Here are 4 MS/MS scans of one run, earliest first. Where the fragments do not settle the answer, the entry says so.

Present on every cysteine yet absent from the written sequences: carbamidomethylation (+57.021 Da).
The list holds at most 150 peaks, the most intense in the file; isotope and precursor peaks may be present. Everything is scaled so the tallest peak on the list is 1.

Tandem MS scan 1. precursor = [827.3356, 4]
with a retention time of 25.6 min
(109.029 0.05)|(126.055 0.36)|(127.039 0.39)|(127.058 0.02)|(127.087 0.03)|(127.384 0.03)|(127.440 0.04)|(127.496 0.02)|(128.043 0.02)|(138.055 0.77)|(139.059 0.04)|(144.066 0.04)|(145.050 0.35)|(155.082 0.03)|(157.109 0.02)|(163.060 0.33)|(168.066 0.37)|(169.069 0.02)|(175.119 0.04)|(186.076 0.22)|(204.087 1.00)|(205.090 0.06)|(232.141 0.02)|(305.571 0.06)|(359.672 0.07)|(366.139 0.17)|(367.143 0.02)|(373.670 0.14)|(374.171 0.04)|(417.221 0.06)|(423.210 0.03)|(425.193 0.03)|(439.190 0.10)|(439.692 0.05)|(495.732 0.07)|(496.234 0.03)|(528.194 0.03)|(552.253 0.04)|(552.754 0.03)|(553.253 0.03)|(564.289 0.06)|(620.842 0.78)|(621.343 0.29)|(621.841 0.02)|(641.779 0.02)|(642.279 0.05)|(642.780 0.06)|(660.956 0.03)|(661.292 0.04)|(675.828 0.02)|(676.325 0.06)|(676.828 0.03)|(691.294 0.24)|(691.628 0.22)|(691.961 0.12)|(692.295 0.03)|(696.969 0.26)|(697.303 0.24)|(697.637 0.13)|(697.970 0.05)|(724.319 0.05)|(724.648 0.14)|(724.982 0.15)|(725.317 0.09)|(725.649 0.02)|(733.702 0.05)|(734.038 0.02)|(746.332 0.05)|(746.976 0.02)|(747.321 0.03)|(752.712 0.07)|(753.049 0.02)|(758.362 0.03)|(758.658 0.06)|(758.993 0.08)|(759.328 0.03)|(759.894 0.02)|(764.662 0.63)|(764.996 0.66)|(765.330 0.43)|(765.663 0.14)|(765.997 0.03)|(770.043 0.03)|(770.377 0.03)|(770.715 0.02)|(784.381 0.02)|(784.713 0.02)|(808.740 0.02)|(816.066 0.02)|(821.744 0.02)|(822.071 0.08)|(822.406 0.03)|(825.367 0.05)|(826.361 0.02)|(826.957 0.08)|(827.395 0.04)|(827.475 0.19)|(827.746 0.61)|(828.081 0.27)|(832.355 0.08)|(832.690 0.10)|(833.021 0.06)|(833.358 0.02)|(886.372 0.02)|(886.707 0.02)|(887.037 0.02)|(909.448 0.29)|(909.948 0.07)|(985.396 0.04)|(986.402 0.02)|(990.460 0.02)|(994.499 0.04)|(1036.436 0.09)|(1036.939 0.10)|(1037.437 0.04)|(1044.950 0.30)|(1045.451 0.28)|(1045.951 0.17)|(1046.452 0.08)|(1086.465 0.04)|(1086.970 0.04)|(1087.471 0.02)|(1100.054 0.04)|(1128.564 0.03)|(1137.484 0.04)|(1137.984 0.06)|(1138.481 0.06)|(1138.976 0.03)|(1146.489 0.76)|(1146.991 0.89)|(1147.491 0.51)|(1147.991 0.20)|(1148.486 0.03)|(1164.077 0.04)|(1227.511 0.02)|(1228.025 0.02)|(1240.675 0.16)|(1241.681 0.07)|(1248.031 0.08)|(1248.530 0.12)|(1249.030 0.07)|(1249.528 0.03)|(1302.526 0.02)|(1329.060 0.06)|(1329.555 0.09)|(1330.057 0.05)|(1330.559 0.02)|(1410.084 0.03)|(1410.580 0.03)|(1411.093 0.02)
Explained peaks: 175.119 (y1 +R); 232.141 (y2 +G); 417.221 (y4 +GQ); 564.289 (y5 +F); 724.319 (y6 +C); 825.367 (y7 +T); 985.396 (y8 +C); 423.210 (b3 +RHE); 552.253 (b4 +E); 746.332 (b6 +GH); 373.670 (b6^2); 439.190 (b7^2 +M); 990.460 (b8 +L); 495.732 (b8^2); 157.109 (y1-H2O); 138.055 (HexNAc fragment); 144.066 (HexNAc fragment); 168.066 (HexNAc-2H2O); 186.076 (HexNAc-H2O); 204.087 (HexNAc); 366.139 (HexHexNAc); 528.194 (Hex2HexNAc); 696.969 (Y0^3); 764.662 (Y1^3); 832.355 (Y2^3); 886.372 (Y3^3); 1044.950 (Y0^2); 1146.489 (Y1^2); 1248.031 (Y2^2); 1329.060 (Y3^2); 1410.084 (Y4^2); 496.234 (int. HMLN); 139.059 (HexNAc fragment+i); 169.069 (HexNAc-2H2O+i); 205.090 (HexNAc+i); 367.143 (HexHexNAc+i); 374.171 (b6^2+i); 439.692 (b7^2+i); 553.253 (b4+i); 697.303 (Y0^3+i); 697.637 (Y0^3+2i); 697.970 (Y0^3+3i); 725.317 (y6+i); 764.996 (Y1^3+i); 765.330 (Y1^3+2i); 765.663 (Y1^3+3i); 832.690 (Y2^3+i); 833.021 (Y2^3+2i); 833.358 (Y2^3+3i); 886.707 (Y3^3+i); 887.037 (Y3^3+2i); 986.402 (y8+i); 1045.451 (Y0^2+i); 1045.951 (Y0^2+2i); 1046.452 (Y0^2+3i); 1146.991 (Y1^2+i); 1147.491 (Y1^2+2i); 1147.991 (Y1^2+3i); 1248.530 (Y2^2+i); 1249.030 (Y2^2+2i); 1249.528 (Y2^2+3i); 1329.555 (Y3^2+i); 1330.057 (Y3^2+2i); 1330.559 (Y3^2+3i); 1410.580 (Y4^2+i); 1411.093 (Y4^2+2i)
Candidates:
#1 RHEEGHMLN[Glycan:HexNAc2Hex5]CTCFGQGR via the M+1 peak (probable)
Theoretical neutral mass: 3304.3065 Da
Explained intensity: 58%
Observed mass: 3305.313 Da (M+1 peak)

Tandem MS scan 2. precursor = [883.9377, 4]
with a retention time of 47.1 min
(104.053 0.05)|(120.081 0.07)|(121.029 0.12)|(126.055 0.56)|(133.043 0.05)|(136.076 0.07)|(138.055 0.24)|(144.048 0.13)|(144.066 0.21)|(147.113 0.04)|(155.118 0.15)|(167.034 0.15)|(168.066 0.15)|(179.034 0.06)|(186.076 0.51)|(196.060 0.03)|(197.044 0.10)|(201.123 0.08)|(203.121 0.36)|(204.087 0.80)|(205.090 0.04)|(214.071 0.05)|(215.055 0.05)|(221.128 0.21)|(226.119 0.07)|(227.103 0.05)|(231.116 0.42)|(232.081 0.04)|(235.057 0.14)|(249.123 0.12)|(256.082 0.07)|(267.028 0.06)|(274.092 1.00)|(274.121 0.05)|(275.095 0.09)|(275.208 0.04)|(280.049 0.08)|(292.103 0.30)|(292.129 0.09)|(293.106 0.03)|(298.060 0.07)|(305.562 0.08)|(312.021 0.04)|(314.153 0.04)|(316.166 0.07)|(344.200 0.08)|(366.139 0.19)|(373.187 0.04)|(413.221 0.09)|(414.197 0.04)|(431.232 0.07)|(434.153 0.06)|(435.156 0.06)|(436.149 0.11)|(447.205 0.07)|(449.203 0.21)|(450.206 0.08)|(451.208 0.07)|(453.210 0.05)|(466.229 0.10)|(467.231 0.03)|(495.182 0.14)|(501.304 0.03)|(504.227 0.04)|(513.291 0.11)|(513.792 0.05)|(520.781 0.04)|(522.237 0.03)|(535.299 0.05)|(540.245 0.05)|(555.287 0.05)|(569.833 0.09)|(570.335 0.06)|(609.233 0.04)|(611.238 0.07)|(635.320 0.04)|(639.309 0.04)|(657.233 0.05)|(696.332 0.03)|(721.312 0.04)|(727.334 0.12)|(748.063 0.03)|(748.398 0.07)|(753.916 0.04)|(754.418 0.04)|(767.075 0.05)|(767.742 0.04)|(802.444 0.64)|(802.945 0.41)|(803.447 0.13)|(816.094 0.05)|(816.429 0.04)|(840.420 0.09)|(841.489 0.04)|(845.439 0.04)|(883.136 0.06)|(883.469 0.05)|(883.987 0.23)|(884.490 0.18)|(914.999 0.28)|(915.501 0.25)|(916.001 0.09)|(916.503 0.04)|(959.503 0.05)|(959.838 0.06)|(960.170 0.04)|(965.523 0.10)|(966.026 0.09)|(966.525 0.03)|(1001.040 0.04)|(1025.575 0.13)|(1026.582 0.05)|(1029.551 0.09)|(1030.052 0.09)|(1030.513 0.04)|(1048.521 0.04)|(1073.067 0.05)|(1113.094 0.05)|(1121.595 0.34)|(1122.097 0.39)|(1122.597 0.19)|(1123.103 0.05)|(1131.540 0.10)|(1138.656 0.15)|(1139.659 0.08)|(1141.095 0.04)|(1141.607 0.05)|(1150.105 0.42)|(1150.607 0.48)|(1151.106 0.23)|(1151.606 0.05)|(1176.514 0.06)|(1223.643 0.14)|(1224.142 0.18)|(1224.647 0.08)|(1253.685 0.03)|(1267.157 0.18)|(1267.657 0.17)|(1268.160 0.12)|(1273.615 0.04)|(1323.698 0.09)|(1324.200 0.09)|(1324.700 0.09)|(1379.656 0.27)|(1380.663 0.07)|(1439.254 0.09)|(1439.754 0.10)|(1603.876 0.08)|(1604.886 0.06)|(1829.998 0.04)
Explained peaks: 147.113 (y1 +K); 275.208 (y2 +K); 841.489 (y7); 1025.575 (y9 +PS); 513.291 (y9^2); 1138.656 (y10 +L); 569.833 (y10^2); 753.916 (y14^2); 1603.876 (y15 +P); 802.444 (y15^2); 535.299 (y15^3); 914.999 (y17^2 +PQ); 965.523 (y18^2 +T); 1001.040 (y19^2 +A); 1029.551 (y20^2 +G); 1073.067 (y21^2 +S); 1121.595 (y22^2 +P); 1150.105 (y23^2 +G); 767.075 (y23^3); 1223.643 (y24^2 +F); 816.094 (y24^3); 1267.157 (y25^2 +S); 1323.698 (y26^2 +L); 231.116 (b2 +VM); 344.200 (b3 +L); 431.232 (b4 +S); 635.320 (b6 +FG); 1048.521 (b11); 1273.615 (b13 +PQ); 1141.095 (y23-H2O^2); 413.221 (b4-H2O); 203.121 (a2); 138.055 (HexNAc fragment); 144.066 (HexNAc fragment); 168.066 (HexNAc-2H2O); 186.076 (HexNAc-H2O); 204.087 (HexNAc); 274.092 (NeuAc-H2O); 292.103 (NeuAc); 366.139 (HexHexNAc); 657.233 (HexHexNAcNeuAc); 959.503 (Y0^3); 201.123 (int. LS); 226.119 (int. PQ); 227.103 (int. PE); 274.121 (int. SFG-H2O); 292.129 (int. SFG); 414.197 (int. PSGAT); 466.229 (int. PPGVD); 104.053 (imm. M); 120.081 (imm. F); 205.090 (HexNAc+i); 275.095 (NeuAc-H2O+i); 293.106 (NeuAc+i); 467.231 (int. PPGVD+i); 513.792 (y9^2+i); 570.335 (y10^2+i); 754.418 (y14^2+i); 802.945 (y15^2+i); 803.447 (y15^2+2i); 816.429 (y24^3+i); 915.501 (y17^2+i); 916.001 (y17^2+2i); 916.503 (y17^2+3i); 959.838 (Y0^3+i); 960.170 (Y0^3+2i); 966.026 (y18^2+i); 966.525 (y18^2+2i); 1026.582 (y9+i); 1030.052 (y20^2+i); 1122.097 (y22^2+i); 1122.597 (y22^2+2i); 1123.103 (y22^2+3i); 1139.659 (y10+i); 1141.607 (y23-H2O^2+i); 1150.607 (y23^2+i); 1151.106 (y23^2+2i); 1151.606 (y23^2+3i); 1224.142 (y24^2+i); 1224.647 (y24^2+2i); 1267.657 (y25^2+i); 1268.160 (y25^2+2i); 1324.200 (y26^2+i); 1324.700 (y26^2+2i); 1604.886 (y15+i)
Candidates:
#1 VMLSFGPSGATPQPPGVDLPSPSRPEKK with O-linked sugar of composition HexNAc1Hex1NeuAc1 (+656.228 Da); the site is not settled (probable)
Observed mass: 3531.722 Da

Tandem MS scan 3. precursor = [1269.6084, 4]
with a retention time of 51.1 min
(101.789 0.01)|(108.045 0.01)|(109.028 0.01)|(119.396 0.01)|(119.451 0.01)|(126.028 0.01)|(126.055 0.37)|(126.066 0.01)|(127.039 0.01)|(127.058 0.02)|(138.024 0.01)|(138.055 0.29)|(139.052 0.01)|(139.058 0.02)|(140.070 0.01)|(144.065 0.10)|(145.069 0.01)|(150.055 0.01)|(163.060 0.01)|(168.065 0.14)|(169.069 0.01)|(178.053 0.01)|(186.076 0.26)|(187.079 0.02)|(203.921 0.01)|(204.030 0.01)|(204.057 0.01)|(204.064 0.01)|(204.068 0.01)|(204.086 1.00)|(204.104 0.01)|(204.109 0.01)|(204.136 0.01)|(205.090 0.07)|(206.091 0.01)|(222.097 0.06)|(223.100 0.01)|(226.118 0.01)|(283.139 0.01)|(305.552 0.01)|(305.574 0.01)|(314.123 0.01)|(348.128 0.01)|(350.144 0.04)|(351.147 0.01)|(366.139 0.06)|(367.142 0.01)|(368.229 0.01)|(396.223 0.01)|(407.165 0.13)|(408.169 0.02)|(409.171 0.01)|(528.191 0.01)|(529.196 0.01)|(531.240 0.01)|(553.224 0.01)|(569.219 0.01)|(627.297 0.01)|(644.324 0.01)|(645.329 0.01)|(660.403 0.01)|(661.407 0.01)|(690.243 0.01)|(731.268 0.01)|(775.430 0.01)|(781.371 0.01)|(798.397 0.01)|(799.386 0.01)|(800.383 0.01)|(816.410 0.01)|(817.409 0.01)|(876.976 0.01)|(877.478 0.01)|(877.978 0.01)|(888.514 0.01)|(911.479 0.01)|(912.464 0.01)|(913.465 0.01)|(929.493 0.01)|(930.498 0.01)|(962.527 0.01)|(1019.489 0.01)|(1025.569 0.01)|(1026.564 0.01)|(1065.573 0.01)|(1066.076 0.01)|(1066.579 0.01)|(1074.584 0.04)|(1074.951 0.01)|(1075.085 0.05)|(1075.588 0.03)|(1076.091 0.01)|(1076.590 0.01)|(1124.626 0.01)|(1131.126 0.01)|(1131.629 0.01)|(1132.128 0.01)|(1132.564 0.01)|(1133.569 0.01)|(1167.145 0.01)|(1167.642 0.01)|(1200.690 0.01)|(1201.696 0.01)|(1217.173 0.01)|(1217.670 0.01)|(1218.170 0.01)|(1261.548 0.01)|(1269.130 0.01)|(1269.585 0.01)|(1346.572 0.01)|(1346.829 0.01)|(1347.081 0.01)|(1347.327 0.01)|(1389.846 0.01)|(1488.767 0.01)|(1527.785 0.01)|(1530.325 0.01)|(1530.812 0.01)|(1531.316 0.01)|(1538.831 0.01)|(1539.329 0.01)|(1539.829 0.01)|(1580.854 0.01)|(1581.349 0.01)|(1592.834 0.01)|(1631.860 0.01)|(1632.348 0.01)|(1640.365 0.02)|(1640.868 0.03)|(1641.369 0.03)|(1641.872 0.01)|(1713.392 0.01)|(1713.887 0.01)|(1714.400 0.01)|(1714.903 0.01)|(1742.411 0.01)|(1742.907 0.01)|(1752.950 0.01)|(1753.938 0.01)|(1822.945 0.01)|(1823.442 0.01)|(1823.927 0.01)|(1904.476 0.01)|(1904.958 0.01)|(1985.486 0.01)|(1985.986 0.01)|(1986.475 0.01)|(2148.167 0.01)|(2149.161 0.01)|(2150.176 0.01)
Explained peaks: nothing assigned
Candidates: unidentified
Observed mass: 5074.404 Da

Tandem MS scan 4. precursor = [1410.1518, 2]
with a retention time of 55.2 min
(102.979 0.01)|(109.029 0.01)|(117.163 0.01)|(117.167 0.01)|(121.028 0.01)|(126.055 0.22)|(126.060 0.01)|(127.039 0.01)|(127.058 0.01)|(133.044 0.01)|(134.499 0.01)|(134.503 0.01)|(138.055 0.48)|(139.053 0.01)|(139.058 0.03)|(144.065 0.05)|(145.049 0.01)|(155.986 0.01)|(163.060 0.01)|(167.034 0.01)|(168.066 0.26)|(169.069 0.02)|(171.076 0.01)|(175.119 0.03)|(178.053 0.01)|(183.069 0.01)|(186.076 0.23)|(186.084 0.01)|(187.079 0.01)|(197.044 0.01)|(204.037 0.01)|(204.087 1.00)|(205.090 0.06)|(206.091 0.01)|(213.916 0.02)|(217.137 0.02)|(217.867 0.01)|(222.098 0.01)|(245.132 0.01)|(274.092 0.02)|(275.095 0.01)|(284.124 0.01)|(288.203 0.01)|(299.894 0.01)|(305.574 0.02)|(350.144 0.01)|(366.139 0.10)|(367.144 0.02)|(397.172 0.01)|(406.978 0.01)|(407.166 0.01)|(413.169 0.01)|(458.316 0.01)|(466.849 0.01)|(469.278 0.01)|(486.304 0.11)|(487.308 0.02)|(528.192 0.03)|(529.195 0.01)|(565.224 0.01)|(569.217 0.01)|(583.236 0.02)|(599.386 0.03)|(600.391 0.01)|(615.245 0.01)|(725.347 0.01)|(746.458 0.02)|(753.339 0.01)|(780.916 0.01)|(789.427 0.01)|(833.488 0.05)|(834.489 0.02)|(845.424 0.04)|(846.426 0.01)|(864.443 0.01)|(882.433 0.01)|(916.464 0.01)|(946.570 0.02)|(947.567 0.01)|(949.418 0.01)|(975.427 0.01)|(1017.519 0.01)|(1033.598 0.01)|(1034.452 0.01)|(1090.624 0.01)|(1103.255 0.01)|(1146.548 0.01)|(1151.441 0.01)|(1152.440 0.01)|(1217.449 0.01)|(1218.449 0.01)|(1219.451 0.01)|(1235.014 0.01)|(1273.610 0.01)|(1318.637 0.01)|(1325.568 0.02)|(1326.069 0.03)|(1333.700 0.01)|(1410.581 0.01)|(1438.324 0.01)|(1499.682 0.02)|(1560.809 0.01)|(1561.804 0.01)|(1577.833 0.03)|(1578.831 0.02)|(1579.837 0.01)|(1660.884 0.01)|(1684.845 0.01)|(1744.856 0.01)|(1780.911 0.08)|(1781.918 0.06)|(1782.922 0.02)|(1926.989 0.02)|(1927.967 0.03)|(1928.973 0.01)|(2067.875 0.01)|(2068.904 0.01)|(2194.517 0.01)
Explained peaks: 175.119 (y1 +R); 486.304 (y4 +PTL); 599.386 (y5 +L); 746.458 (y6 +F); 833.488 (y7 +S); 946.570 (y8 +L); 245.132 (b2 +MI); 217.137 (a2); 138.055 (HexNAc fragment); 144.065 (HexNAc fragment); 168.066 (HexNAc-2H2O); 186.076 (HexNAc-H2O); 204.087 (HexNAc); 366.139 (HexHexNAc); 528.192 (Hex2HexNAc); 1577.833 (Y0); 1780.911 (Y1); 1926.989 (Y1+Fuc); 139.058 (HexNAc fragment+i); 169.069 (HexNAc-2H2O+i); 187.079 (HexNAc-H2O+i); 205.090 (HexNAc+i); 367.144 (HexHexNAc+i); 487.308 (y4+i); 529.195 (Hex2HexNAc+i); 600.391 (y5+i); 834.489 (y7+i); 947.567 (y8+i); 1578.831 (Y0+i); 1579.837 (Y0+2i); 1781.918 (Y1+i); 1782.922 (Y1+2i)
Candidates:
#1 MIEN[Glycan:HexNAc3Hex3Fuc1]GSLSFLPTLR (probable)
Theoretical neutral mass: 2818.2828 Da
Explained intensity: 78%
Observed mass: 2818.289 Da

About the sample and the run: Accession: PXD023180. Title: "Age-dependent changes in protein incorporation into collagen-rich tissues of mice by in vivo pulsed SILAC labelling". Organism(s): Mus musculus. Experimental condition: treatment: pulsed SILAC heavy lysine diet. Digestion enzyme: trypsin. The data were collected using HCD fragmentation.